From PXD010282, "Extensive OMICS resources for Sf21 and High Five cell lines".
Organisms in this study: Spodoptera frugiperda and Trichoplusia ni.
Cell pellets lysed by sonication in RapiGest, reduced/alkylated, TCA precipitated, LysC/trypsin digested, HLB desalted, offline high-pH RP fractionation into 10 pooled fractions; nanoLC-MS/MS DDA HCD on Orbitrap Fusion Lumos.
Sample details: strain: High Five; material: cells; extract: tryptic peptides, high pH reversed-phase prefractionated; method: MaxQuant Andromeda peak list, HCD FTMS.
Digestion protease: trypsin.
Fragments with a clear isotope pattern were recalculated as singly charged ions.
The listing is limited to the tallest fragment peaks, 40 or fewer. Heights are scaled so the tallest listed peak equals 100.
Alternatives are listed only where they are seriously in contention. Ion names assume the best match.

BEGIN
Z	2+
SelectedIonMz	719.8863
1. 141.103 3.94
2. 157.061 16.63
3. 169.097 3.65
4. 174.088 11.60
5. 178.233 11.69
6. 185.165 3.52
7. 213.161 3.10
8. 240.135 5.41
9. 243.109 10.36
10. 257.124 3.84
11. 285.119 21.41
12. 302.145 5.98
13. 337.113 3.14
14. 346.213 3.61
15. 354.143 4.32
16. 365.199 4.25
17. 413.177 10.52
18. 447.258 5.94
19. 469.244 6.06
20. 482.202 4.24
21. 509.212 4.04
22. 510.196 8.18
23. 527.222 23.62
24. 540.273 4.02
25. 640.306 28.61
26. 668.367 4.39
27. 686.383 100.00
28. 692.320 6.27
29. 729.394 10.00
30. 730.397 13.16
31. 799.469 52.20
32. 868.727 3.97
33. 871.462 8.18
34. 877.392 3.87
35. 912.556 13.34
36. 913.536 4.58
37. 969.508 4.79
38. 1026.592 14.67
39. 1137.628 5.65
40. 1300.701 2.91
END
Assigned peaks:
y8 686.383
y9 799.469
b6 640.306
b5 527.222
b3 285.119
b2 157.061
y11 1026.592
y10 912.556
b4 413.177
int QN 243.109
b5-NH3 510.196
int PAATGA 469.244
y5 447.258
y12-NH3 1137.628
int PAA 240.135
y8-H2O 668.367
b5-H2O 509.212
int PA-CO 141.103
a3 257.124
int PA 169.097
y4 346.213
Shortlist:
1) (fo)-GAQQNIIPAATGAAK (confidence 0.85)
Modifications: formylation on the N-terminus
Elemental formula: C61H103N19O21
Monoisotopic mass: 1437.7576 Da
Error: +0.3 ppm
Share of listed intensity explained: 75%
Backbone bonds with an ion: 8 of 14
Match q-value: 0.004
Order not fixed by the main ion series: G1-A2, P8-A10, G12-K15